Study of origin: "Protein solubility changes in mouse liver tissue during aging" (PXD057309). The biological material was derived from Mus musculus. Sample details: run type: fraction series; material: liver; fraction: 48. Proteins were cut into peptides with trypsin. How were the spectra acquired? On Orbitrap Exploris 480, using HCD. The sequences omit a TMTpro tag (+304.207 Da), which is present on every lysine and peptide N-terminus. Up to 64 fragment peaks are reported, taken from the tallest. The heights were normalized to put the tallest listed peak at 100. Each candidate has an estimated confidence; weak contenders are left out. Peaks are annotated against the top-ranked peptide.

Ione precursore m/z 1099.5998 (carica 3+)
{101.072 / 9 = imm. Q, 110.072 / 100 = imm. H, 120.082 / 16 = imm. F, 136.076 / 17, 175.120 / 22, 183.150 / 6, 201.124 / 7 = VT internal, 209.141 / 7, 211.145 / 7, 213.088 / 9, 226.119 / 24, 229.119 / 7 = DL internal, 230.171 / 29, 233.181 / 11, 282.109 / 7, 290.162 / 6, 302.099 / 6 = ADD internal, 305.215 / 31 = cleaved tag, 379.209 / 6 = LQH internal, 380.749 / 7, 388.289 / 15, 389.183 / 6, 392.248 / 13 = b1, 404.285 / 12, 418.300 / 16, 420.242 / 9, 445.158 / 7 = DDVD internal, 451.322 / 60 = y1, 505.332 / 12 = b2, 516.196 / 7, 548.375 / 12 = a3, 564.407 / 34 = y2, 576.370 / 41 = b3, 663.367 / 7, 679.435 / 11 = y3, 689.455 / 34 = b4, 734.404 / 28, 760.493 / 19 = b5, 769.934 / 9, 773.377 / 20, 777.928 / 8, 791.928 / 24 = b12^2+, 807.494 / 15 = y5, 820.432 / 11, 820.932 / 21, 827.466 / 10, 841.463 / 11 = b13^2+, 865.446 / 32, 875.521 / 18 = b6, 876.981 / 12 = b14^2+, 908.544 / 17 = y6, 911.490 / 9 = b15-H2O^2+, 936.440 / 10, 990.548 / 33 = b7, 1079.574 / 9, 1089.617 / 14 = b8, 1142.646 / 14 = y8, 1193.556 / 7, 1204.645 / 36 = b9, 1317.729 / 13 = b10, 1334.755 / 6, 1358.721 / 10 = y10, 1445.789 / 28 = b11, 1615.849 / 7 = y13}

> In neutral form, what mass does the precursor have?
Neutral mass = 3 × (m/z − 1.00728) = 3295.778 Da.

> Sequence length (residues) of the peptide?
Its length is 26 residues.

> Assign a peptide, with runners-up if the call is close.
SLALADDVDLQHVASVTDSFTGADLK
Estimated probability: 99%
Next best: nothing close

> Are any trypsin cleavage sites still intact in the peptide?
The peptide contains none.

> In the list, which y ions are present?
y1, y2, y3, y5, y6, y8, y10 and y13.